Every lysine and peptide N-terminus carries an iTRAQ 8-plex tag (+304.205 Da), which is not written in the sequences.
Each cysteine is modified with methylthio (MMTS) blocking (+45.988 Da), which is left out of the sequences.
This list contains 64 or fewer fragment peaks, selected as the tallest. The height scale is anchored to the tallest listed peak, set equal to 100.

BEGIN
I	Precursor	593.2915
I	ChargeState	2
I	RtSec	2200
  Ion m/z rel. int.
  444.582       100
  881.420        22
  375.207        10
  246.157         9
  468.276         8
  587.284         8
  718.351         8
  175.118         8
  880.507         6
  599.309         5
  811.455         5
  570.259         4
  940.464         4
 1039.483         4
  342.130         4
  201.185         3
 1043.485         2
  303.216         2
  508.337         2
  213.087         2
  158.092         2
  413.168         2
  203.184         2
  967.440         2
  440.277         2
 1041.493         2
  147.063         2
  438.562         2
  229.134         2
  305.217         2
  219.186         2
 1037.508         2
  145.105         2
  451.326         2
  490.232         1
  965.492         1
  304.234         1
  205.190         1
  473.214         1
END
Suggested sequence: YMPDEAR (fairly confident, 90%)
Mods: only the fixed ones; Chemical formula: C44[13C]7H80N13[15N]O16S; Mass error: -10.0 ppm; Share of listed intensity explained: 32%; Precursor neutral mass: 1184.568 Da; Order not shown by the fragments: none
Labelled peaks:
mz,ion
375.207,y3
246.157,y2
468.276,b1
587.284,y5
718.351,y6
175.118,y1
599.309,b2
570.259,y5-NH3
940.464,b5
342.130,int(PDE)
158.092,y1-NH3
413.168,int(PDEA)
440.277,a1
229.134,y2-NH3
305.217,intact tag
490.232,y4
473.214,y4-NH3

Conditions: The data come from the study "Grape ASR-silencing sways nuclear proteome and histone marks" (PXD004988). The sample analysed here came from Vitis vinifera. Sample details: strain: 41B embryogenic cell line; material: nuclei of embryogenic suspension cells; medium: half-strength MS medium with glycerol, maltose and naphthoxyacetic acid; extract: NaCl fraction (nucleosolic proteins); itraq mix: wild type (4 channels) and VvMSA-RNAi (4 channels). Digestion protease: trypsin. Spectra from LTQ Orbitrap Velos.